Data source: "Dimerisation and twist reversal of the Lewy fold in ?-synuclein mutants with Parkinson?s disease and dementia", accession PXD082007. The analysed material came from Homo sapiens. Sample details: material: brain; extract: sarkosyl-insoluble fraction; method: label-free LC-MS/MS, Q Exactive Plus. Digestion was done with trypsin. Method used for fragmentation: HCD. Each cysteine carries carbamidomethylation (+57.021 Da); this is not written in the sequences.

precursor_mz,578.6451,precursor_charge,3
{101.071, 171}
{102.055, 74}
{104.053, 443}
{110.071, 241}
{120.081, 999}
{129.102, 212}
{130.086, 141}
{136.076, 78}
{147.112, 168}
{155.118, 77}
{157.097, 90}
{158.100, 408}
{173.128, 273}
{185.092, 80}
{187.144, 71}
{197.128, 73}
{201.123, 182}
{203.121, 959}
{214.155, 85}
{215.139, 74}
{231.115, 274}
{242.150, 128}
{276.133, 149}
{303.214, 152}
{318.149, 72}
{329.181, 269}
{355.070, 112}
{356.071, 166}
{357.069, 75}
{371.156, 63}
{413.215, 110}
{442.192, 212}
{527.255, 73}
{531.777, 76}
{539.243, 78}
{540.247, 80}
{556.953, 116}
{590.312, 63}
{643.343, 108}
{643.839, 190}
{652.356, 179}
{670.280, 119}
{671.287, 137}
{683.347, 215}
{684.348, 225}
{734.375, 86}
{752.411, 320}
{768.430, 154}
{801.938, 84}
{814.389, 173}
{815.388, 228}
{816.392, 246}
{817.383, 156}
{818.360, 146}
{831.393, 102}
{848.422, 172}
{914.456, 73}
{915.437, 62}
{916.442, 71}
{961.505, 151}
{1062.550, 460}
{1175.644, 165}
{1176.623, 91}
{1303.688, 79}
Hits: {"MVSIQITLNNTTDRK": "99%"}
PTMs: none; Error: -0.4 ppm; From protein: AP-3 complex subunit beta-1 (AP3B1, O00203); Observed mass: 1732.913 Da
Ion assignments: y_1 (147.11), y_2 (303.21), y_6 (734.38), y_7 (848.42), y_8 (961.51), y_9 (1062.55), y_9 2+ (531.78), y_10 (1175.64), y_11 (1303.69), y_11 2+ (652.36), y_13 2+ (752.41), y_14 2+ (801.94), b_2 (231.12), b_3 (318.15), y_1-H2O (129.10), y_1-NH3 (130.09), y_7-NH3 (831.39), y_11-H2O 2+ (643.34), y_11-NH3 2+ (643.84), b_4-H2O (413.22), a_2 (203.12), SIQ internal (329.18), imm. Q (101.07), imm. M (104.05)